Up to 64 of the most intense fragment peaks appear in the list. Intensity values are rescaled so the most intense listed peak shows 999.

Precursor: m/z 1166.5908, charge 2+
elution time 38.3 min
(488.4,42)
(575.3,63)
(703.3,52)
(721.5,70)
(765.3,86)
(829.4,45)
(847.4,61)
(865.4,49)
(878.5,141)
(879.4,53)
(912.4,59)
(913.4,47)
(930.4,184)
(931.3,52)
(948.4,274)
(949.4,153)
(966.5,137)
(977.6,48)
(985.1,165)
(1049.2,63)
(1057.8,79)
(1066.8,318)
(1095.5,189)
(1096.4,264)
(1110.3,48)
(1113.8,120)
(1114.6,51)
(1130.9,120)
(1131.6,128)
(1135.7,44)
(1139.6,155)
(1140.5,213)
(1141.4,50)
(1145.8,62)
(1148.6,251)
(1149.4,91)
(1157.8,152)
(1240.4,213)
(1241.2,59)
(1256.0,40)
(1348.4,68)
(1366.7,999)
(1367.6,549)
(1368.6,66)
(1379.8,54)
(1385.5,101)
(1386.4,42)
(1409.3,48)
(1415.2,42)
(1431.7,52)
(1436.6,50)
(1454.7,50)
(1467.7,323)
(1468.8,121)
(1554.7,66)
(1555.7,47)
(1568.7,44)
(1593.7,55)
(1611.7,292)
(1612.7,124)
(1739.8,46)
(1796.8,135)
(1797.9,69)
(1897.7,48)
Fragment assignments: y6 765.3 | y7 878.5 | y8 977.6 | y9 1140.5 | y11 1366.7 | y12 1467.7 | y13 1554.7 | y14 1611.7 | y15 1739.8 | y16 1796.8 | y17 1897.7 | y18²⁺ 985.1 | y19²⁺ 1066.8 | b7 721.5 | b9 865.4 | b10 966.5 | b14 1454.7 | y14-H2O 1593.7 | b6-H2O 575.3 | b7-H2O 703.3 | b9-H2O 847.4 | b10-H2O 948.4 | b14-H2O 1436.6 | parent-H2O²⁺ 1157.8 | y7 isotope 879.4 | b10-H2O isotope 949.4 | y9 isotope 1141.4 | y11 isotope 1367.6 | y12 isotope 1468.8 | y13 isotope 1555.7 | y14 isotope 1612.7 | y16 isotope 1797.9
Hits: {"TVYATGQGSTPEYVLNYLLDK": "99%"}
Modified residues: none | Chemical formula: C106H162N24O35 | Error: +1.5 ppm | Matched intensity: 63% | Cleavages seen: 13 of 20 | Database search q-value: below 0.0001 | Neutral mass: 2331.167 Da | Residues the ladder does not order: T1-V2, P11-E12, N16-K21

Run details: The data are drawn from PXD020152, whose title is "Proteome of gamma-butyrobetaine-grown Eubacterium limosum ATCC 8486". Derived from Eubacterium limosum. Experimental condition: strain: ATCC 8486; genome: CP019962.1; material: cells; treatment: gamma-butyrobetaine as growth substrate; dose: 50 mM; medium: defined anaerobic low salt medium. The digest was prepared with trypsin. Source instrument: Orbitrap Fusion. Expect fragment mass errors of up to 0.5 m/z.